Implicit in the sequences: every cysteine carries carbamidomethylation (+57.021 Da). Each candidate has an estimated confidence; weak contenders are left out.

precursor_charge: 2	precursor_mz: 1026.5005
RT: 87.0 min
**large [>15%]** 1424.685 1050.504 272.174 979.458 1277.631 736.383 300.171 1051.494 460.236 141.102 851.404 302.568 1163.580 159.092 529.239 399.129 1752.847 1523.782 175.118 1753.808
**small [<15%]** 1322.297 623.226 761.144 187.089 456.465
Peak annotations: 159.092 is imm(W), 175.118 is y1, 272.174 is y2, 300.171 is b2, 460.236 is y4, 529.239 is b4, 736.383 is y6, 851.404 is y7, 979.458 is y8, 1050.504 is y9, 1163.580 is y10, 1277.631 is y11, 1424.685 is y12, 1523.782 is y13, 1752.847 is y15
Call: LWNDVFNLAQDYIGMPR
Reliability: high
Modified residues: none
Monoisotopic mass: 2050.9935 Da
Mass error: -3.4 ppm
Cleavages seen: 12 of 16
Source protein: Malate synthase (ASPBRDRAFT_46355, A0A1L9UBU2)
Protein positions: 226-242
Protein's organism: Aspergillus brasiliensis
Order taken from the database: L1-W2, N3-D4, Y12-I13, G14-M15

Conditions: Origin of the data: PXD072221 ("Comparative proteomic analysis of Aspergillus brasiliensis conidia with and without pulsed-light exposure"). Species sampled: Aspergillus brasiliensis CBS 101740. Sample details: strain: CBS 101740; material: conidia; treatment: untreated control; dose: 0 J/cm2. The digestion used trypsin. The spectra were recorded on Q Exactive HF.